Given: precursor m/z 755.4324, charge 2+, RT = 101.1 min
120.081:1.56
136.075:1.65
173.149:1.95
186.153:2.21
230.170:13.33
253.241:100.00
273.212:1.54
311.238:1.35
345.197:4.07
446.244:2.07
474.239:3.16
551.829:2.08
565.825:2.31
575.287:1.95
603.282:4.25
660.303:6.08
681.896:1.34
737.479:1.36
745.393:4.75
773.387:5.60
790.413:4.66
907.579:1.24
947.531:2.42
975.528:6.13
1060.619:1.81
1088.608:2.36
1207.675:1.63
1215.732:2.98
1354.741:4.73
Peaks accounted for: 737.479 y4 | 907.579 y6 +GL | 345.197 b1 +(+229.16)-D | 474.239 b2 +E | 603.282 b3 +E | 660.303 b4 +G | 773.387 b5 +L | 565.825 b6^2 +K(+229.16) | 446.244 a2 | 575.287 a3 | 745.393 a5 | 120.081 immonium F | 230.170 whole tag
ID: (+229.16)-DEEGLK(+229.16)LTF
Confidence: 99%
Could also be: none close
Error: +0.7 ppm
Explained intensity: 27%
Bonds covered: 6 of 8
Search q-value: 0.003
Measured neutral mass: 1508.850 Da
Termini: one end was not made by the enzyme
Stretches of unproven order: L7-F9

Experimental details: The sample is from Homo sapiens. Sample conditions: material: colon tissue (tumor and matched normal adjacent tissue); clinical group: colorectal cancer patient; extract: MHC class I immunoprecipitation (W6/32); tmt channels: normal adjacent tissue (126) and tumor (127N). enzyme=trypsin. Note that the instrument was Orbitrap Exploris 480.